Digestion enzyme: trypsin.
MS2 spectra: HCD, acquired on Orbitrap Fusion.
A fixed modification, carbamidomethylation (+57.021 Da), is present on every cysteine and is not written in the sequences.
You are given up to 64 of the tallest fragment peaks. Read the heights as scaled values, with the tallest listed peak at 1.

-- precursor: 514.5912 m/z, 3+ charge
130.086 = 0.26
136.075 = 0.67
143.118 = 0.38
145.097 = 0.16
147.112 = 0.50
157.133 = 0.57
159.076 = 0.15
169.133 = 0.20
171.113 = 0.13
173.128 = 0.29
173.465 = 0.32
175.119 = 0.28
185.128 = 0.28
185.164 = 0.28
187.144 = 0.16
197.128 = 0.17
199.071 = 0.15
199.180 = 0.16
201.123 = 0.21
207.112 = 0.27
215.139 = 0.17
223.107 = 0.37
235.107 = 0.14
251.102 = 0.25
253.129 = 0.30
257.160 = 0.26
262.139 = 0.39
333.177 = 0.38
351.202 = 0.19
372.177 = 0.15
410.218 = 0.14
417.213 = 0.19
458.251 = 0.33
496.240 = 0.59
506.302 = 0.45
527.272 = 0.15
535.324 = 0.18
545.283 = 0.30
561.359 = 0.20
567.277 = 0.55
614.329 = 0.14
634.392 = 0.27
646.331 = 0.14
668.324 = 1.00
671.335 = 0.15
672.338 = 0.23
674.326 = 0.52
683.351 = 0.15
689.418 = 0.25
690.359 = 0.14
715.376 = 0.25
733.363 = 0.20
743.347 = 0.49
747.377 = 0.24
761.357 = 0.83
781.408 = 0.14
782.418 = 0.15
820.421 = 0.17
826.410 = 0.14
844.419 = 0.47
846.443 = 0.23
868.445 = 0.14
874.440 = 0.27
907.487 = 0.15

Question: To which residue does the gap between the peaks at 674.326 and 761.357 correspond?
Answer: The residue mass of serine (S) is 87.032, which matches the gap of 87.031.

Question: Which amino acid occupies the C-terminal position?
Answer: K, that is, lysine.

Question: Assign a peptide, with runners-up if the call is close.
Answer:
- RPGFSESLTAYADK: 99%

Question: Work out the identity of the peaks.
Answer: 668.324: y6, 761.357: b7, 136.075: imm. Y, 496.240: y4, 567.277: y5, 674.326: b6, 147.112: y1, 743.347: b7-H2O, 262.139: y2, 333.177: y3, 458.251: b4, 545.283: b5, 173.128: int. SL-CO, 874.440: b8, 207.112: int. FS-CO, 130.086: y1-NH3, 846.443: a8, 201.123: int. SL, 733.363: a7, 215.139: int. LT, 197.128: int. LT-H2O, 187.144: int. LT-CO, 372.177: b7-H2O^2, 527.272: b5-H2O, 646.331: a6, 781.408: y7, 235.107: int. FS, 868.445: y8

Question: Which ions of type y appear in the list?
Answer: y1, y2, y3, y4, y5, y6, y7 and y8.

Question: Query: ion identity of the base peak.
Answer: It is y6 at m/z 668.324: the last 6 residues (TAYADK), charge 1+.